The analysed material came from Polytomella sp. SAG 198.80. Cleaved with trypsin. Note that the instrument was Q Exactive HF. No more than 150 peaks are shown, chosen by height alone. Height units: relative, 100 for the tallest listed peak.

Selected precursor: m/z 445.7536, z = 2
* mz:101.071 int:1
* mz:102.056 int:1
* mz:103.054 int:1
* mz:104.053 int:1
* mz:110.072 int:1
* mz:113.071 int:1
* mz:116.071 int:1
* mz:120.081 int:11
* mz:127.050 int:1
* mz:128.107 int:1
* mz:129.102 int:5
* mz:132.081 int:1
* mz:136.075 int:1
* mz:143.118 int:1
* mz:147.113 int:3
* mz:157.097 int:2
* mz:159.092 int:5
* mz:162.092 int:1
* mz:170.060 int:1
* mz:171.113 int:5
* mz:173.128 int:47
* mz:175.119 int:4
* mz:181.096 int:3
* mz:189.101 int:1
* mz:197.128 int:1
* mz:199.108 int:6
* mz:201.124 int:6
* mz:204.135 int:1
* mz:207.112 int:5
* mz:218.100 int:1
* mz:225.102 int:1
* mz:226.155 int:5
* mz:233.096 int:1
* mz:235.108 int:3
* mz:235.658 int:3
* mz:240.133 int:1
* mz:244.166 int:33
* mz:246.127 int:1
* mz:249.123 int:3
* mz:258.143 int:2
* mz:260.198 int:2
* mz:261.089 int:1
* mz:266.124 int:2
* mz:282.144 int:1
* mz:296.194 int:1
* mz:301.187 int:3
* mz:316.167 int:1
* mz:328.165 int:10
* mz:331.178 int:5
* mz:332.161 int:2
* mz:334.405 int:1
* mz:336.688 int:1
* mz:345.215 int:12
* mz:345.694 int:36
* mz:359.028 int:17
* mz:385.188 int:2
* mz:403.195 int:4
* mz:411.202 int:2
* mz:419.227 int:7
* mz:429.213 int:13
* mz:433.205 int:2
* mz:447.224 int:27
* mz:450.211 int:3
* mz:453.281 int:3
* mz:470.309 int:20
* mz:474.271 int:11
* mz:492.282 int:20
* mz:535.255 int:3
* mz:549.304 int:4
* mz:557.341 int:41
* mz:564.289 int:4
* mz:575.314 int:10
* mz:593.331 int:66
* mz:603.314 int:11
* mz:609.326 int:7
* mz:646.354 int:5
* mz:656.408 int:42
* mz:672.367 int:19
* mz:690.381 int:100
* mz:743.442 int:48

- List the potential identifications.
    SLPTFTPK - near certain

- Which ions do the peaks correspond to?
  147.113 = y1, 244.166 = y2, 345.215 = y3, 492.282 = y4, 593.331 = y5, 690.381 = y6, 345.694 = y6^2, 201.124 = b2, 129.102 = y1-H2O, 226.155 = y2-H2O, 474.271 = y4-H2O, 575.314 = y5-H2O, 672.367 = y6-H2O, 336.688 = y6-H2O^2, 173.128 = a2, 171.113 = PT-CO internal, 181.096 = PT-H2O internal, 199.108 = PT internal, 249.123 = TF internal, 447.224 = PTFT internal, 120.081 = F immonium

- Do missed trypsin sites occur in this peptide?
  Missed cleavages: none.

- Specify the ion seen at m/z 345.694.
  mz=345.694; ion=y6^2; description=the last 6 residues (PTFTPK), charge 2+

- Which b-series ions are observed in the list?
  b2.